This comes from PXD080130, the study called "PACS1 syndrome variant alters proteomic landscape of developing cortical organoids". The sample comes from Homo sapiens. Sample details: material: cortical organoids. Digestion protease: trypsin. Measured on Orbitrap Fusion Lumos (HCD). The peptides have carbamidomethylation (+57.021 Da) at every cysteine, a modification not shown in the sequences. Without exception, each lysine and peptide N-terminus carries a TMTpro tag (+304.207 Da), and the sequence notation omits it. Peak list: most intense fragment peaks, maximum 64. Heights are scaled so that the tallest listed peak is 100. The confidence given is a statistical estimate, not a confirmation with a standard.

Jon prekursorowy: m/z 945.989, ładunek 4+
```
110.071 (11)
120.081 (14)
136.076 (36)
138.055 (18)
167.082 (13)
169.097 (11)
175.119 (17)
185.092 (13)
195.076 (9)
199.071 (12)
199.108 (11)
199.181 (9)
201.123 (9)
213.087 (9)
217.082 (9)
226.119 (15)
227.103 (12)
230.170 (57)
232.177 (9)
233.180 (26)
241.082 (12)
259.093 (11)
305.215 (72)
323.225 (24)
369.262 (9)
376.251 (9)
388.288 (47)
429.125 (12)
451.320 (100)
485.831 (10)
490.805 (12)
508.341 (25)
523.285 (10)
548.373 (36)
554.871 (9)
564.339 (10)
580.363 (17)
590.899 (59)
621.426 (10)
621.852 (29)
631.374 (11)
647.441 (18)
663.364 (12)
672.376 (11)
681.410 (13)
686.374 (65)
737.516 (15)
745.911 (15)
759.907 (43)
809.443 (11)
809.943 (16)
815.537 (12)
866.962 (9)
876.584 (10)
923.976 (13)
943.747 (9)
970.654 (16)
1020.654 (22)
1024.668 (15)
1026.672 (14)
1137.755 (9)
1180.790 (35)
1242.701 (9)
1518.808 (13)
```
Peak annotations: [(120.08, "immonium F"), (305.22, "whole tag"), (369.26, "b1++"), (451.32, "y1+"), (485.83, "y3++"), (490.81, "b4++"), (564.34, "b5++"), (590.90, "y5++"), (621.85, "b6++"), (647.44, "y6++"), (686.37, "b7++"), (737.52, "b1+"), (759.91, "b8++"), (809.44, "b9++"), (809.94, "b9++ 13C"), (923.98, "b11++"), (970.65, "y3+"), (1180.79, "y5+"), (1242.70, "b6+"), (1518.81, "b8+")]
Proposed peptide: KGGEFDEFVNDDT[+79.9663]DDDLPISKK - 0.99
Mods: phosphorylation on T13
Elemental formula: C139[13C]28H263N30[15N]8O57P
Calculated monoisotopic mass: 3779.9289 Da
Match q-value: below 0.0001
Species: Homo sapiens
Neutral mass: 3779.927 Da
Stretches of unproven order: G2-E4, N10-D11, D12-D16, P18-I19, S20-K21